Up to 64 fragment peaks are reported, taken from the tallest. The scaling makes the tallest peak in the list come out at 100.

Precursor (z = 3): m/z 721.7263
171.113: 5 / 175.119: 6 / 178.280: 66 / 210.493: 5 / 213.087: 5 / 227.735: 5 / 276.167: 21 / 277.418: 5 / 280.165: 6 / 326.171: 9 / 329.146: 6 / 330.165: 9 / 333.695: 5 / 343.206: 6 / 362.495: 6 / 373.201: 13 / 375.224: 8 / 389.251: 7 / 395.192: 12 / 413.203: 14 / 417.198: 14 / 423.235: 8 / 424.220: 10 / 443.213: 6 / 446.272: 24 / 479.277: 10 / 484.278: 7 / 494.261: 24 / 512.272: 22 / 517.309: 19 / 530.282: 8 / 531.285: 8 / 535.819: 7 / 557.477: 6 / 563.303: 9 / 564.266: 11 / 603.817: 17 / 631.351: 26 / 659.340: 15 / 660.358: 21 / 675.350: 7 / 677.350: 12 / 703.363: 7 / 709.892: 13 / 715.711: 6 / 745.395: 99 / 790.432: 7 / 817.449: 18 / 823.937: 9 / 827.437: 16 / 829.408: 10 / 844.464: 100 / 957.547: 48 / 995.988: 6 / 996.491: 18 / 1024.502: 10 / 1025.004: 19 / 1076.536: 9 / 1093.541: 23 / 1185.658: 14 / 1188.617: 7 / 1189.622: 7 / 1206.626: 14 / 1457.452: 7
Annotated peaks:
ion	m/z
y1 +R	175.119
y2 +T	276.167
y3 +I	389.251
y4 +G	446.272
y5 +A	517.309
y6 +N	631.351
y7 +N	745.395
y7 2+	373.201
y8 +V	844.464
y9 +L	957.547
y9 2+	479.277
y10 2+ +I	535.819
y11 +D	1185.658
y15 2+	817.449
b5	530.282
b6 +F	677.350
b10	1093.541
b11 +I	1206.626
y8-NH3	827.437
b2-H2O	213.087
b3-H2O	326.171
b4-H2O	413.203
b5-H2O	512.272
b6-H2O	659.340
b11-H2O	1188.617
int. GI	171.113
int. TID	330.165
int. STID	417.198
b11-H2O 13C	1189.622
Call: ETLSVFSTIDILVNNAGITR [99%]
Modified residues: none
Bond coverage: 13 of 19
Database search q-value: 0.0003
Protein match: 3-oxoacyl-[acyl-carrier-protein] reductase FabG (fabG, P51831)
Residues: 75-94
Precursor neutral mass: 2162.157 Da
Residues the ladder does not order: E1-V5, S7-I9

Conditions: Source organism: Bacillus subtilis subsp. subtilis str. 168. Recorded for this sample: strain: 168; material: cells, soluble proteome; treatment: in-cell crosslinking with DSSO; extract: crosslinked peptides enriched by cation exchange and size exclusion chromatography. Digested with trypsin. Analysis was carried out on Orbitrap Fusion Lumos.